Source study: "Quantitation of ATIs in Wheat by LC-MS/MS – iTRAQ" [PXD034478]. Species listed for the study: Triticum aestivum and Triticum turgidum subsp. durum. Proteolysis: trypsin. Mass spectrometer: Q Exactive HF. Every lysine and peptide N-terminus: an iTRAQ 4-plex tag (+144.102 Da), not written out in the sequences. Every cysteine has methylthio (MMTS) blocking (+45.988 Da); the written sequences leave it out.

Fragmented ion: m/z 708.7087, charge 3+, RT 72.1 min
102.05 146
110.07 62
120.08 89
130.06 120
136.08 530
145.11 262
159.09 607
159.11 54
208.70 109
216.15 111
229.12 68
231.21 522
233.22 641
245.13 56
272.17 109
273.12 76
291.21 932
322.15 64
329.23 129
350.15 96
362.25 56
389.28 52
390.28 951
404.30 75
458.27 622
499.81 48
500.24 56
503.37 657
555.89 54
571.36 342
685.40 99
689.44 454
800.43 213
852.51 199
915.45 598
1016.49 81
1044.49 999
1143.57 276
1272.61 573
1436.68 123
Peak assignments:
291.21	y1
390.28	y2
503.37	y3
689.44	y4
852.51	y5
216.15	b1
329.23	b2
458.27	b3
571.36	b4
685.40	b5
800.43	b6
915.45	b7
1044.49	b8
1143.57	b9
1272.61	b10
1016.49	a8
229.12	internal-EV
322.15	internal-YW-CO
350.15	internal-YW
102.05	imm. E
136.08	imm. Y
159.09	imm. W
145.11	tag ion
Call: ALEINDDEVEYWIVK [99%]
Mods: only the fixed ones
Precursor mass error: +0.6 ppm
Share of listed intensity explained: 80%
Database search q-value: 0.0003